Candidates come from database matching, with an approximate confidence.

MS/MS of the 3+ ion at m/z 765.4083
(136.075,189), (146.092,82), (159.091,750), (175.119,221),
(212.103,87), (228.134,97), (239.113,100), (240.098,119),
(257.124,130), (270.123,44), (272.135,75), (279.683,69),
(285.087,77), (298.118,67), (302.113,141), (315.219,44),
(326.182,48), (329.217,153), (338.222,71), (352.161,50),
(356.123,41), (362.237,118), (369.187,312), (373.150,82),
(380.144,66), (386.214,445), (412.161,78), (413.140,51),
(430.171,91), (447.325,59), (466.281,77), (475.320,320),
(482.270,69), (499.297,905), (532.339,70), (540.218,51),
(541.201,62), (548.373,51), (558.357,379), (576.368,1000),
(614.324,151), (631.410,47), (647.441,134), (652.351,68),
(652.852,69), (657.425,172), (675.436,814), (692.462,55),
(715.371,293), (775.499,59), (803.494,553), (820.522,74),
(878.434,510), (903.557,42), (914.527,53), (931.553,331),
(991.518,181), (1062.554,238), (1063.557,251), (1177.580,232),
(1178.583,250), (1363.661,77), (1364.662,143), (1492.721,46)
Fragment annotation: 175.12 is y(1)+ +R; 386.21 is y(3)+ +PN; 499.30 is y(4)+ +L; 614.32 is y(5)+ +D; 715.37 is y(6)+ +T; 878.43 is y(7)+ +Y; 991.52 is y(8)+ +L; 1062.55 is y(9)+ +A; 1177.58 is y(10)+ +D; 1363.66 is y(11)+ +W; 362.24 is b(1)+ +[TMTpro]-G; 475.32 is b(2)+ +L; 576.37 is b(3)+ +T; 675.44 is b(4)+ +V; 803.49 is b(5)+ +Q; 931.55 is b(6)+ +Q; 272.14 is y(2)-NH3+; 369.19 is y(3)-NH3+; 482.27 is y(4)-NH3+; 558.36 is b(3)-H2O+; 657.43 is b(4)-H2O+; 914.53 is b(6)-NH3+; 447.33 is a(2)+; 548.37 is a(3)+; 647.44 is a(4)+; 775.50 is a(5)+; 903.56 is a(6)+; 212.10 is int. PN; 228.13 is int. VQ; 257.12 is int. QQ; 302.11 is int. WD; 373.15 is int. WDA; 380.14 is int. YTD; 430.17 is int. QWD; 136.08 is imm. Y; 159.09 is imm. W; 1063.56 is y(9)+ 13C; 1178.58 is y(10)+ 13C
Sequence: [TMTpro]-GLTVQQWDALYTDLPNR 0.99
Modifications: a TMTpro tag on the N-terminus | Chemical formula: C97[13C]7H161N25[15N]2O31 | Theoretical neutral mass: 2293.2027 Da | Mass error: +0.1 ppm | Matched intensity: 84% | Precursor neutral mass: 2293.203 Da | Order taken from the database: P15-N16

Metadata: Species sampled: Homo sapiens. Sample conditions: material: cells. Proteolysis: trypsin. Precursors were fragmented using HCD.